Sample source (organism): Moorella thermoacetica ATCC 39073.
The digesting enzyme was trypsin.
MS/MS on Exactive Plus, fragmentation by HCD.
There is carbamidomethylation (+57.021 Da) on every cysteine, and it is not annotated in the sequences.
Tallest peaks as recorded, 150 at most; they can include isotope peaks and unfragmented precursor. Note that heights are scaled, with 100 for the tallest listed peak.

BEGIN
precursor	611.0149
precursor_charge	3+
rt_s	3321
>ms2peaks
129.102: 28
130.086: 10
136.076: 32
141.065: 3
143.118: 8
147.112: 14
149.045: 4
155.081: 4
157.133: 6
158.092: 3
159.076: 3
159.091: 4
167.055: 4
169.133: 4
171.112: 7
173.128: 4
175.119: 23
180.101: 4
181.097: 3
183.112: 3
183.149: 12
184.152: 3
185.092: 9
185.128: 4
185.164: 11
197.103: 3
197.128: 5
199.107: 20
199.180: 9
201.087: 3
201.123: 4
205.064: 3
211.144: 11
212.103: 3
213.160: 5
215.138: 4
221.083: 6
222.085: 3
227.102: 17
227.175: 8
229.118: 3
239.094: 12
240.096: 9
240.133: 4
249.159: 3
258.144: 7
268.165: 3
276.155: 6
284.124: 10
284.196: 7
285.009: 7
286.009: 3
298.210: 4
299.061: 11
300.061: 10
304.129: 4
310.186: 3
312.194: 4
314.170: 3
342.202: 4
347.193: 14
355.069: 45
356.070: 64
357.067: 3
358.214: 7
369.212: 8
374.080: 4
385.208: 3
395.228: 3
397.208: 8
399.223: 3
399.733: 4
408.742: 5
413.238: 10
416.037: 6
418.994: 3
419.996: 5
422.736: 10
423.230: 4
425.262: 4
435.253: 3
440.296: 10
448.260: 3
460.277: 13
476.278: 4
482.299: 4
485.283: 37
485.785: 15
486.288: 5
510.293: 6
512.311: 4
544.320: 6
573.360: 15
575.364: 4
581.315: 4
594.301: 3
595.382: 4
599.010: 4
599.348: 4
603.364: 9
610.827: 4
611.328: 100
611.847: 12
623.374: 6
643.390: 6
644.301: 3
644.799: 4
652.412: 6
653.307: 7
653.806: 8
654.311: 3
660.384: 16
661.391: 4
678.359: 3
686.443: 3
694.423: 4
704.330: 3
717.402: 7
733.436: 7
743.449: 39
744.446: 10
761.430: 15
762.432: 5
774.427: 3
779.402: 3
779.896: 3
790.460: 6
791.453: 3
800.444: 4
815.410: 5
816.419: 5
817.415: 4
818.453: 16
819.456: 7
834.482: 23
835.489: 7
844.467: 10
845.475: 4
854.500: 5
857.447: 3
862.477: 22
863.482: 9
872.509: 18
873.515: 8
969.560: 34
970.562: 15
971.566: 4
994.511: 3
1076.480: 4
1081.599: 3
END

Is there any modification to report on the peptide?
Nope.

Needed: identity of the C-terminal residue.
The residue is lysine (K).

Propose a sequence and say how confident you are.
GRIIYGTTPEGILLAEK (0.99)

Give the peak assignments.
147.112: y1, 276.155: y2, 347.193: y3, 460.277: y4, 573.360: y5, 686.443: y6, 872.509: y8, 969.560: y9, 485.283: y9(2+), 440.296: b4, 603.364: b5, 660.384: b6, 761.430: b7, 862.477: b8, 129.102: y1-H2O, 130.086: y1-NH3, 258.144: y2-H2O, 854.500: y8-H2O, 476.278: y9-H2O(2+), 197.103: b2-NH3, 310.186: b3-NH3, 844.467: b8-H2O, 422.736: b8-H2O(2+), 423.230: b8-NH3(2+), 575.364: a5, 733.436: a7, 834.482: a8, 284.124: internal PEG, 284.196: internal GIL, 298.210: internal LLA, 314.170: internal LAE, 397.208: internal PEGI, 413.238: internal EGIL, 510.293: internal PEGIL, 623.374: internal PEGILL, 136.076: immonium Y, 485.785: y9(2+) isotope, 486.288: y9(2+) 2nd isotope, 661.391: b6 isotope, 762.432: b7 isotope, 835.489: a8 isotope, 845.475: b8-H2O isotope, 863.482: b8 isotope, 873.515: y8 isotope, 970.562: y9 isotope, 971.566: y9 2nd isotope

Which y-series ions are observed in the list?
y1, y2, y3, y4, y5, y6, y8 and y9.

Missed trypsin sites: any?
Total missed: 1 (after R2).

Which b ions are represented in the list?
b4, b5, b6, b7 and b8.

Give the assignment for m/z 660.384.
The peak at m/z 660.384 is b6: the first 6 residues (GRIIYG), charge 1+.